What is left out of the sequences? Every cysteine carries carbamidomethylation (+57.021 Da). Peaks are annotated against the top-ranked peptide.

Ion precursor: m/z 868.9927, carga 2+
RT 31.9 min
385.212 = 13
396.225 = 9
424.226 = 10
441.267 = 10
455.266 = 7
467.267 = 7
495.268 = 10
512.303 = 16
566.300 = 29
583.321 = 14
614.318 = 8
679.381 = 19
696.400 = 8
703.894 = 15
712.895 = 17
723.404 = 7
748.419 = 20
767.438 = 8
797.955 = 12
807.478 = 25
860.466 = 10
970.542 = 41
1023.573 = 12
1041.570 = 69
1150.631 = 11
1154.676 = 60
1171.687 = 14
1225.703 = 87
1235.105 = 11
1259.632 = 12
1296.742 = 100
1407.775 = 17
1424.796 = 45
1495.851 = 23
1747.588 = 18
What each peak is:
- 566.300: y4
- 679.381: y5
- 807.478: y6
- 970.542: y7
- 1041.570: y8
- 1154.676: y9
- 1225.703: y10
- 1296.742: y11
- 1424.796: y12
- 712.895: y12(2+)
- 1495.851: y13
- 748.419: y13(2+)
- 797.955: y14(2+)
- 583.321: b7
- 696.400: b8
- 767.438: b9
- 1171.687: b12
- 1407.775: y12-17
- 424.226: b5-17
- 723.404: b14-17(2+)
- 860.466: precursor-17(2+)
Rank 1: AAVAQAALAYKLYQQK
Confidence: confident
PTMs: none | Molecular formula: C80H129N21O22 | Error: +5.0 ppm | Intensity explained: 80% | Measured neutral mass: 1735.971 Da

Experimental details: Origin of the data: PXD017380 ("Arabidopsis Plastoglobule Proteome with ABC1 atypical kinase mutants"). This sample is of Arabidopsis thaliana origin. Recorded for this sample: strain: Col-0; time: 2.5 weeks growth; medium: soil, 16 hour photoperiod. Enzyme used for proteolysis: trypsin. Acquisition instrument: Q Exactive.